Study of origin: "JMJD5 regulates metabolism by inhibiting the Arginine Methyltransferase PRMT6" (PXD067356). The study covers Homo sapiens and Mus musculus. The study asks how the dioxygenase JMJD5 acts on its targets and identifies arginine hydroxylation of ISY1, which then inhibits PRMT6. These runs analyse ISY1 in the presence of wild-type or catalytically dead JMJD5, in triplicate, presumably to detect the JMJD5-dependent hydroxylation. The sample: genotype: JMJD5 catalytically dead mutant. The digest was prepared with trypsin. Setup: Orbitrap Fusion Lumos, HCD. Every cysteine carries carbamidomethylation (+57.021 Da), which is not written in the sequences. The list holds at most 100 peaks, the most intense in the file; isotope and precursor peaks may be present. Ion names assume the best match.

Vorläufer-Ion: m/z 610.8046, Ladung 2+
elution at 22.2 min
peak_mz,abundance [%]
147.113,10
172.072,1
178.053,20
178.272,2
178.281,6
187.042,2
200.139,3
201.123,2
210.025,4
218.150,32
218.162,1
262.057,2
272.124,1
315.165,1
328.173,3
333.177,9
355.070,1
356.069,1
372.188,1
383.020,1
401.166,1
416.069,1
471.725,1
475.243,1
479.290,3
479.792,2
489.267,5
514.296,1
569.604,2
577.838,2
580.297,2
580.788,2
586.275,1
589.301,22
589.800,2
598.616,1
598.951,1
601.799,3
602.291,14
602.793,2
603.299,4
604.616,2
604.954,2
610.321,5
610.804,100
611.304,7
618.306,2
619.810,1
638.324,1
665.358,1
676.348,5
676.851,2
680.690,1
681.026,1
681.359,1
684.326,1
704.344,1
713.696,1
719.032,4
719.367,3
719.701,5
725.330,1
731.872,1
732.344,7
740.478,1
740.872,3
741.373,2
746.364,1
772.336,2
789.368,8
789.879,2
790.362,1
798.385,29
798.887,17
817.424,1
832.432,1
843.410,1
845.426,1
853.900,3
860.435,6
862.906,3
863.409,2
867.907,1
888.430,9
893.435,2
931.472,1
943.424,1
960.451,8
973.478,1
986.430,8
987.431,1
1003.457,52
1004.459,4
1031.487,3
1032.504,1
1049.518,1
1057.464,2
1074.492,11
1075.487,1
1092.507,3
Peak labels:
ion	m/z
y1	147.113
y2	218.150
y3	333.177
y5	489.267
y6	618.306
y7	746.364
y8	893.435
b1	172.072
b2	328.173
b3	475.243
b5	732.344
b6	789.368
b7	888.430
b8	1003.457
b9	1074.492
y2-18	200.139
y2-17	201.123
y3-18	315.165
y9-17	1032.504
b4-17	586.275
b6-17	772.336
b8-17	986.430
b9-17	1057.464
a5	704.344
a7	860.435
precursor-18(2+)	601.799
precursor-17(2+)	602.291
precursor(2+)	610.804
internal GVD	272.124
internal EGVD	401.166
precursor-17(2+) 13C	602.793
precursor(2+) 13C	611.304
b8-17 13C	987.431
b8 13C	1004.459
b9 13C	1075.487
ID: [Carbamyl]-QRFQEGVDAK [0.85]
PTMs: carbamylation on the N-terminus; Chemical formula: C51H81N17O18; Observed mass: 1219.595 Da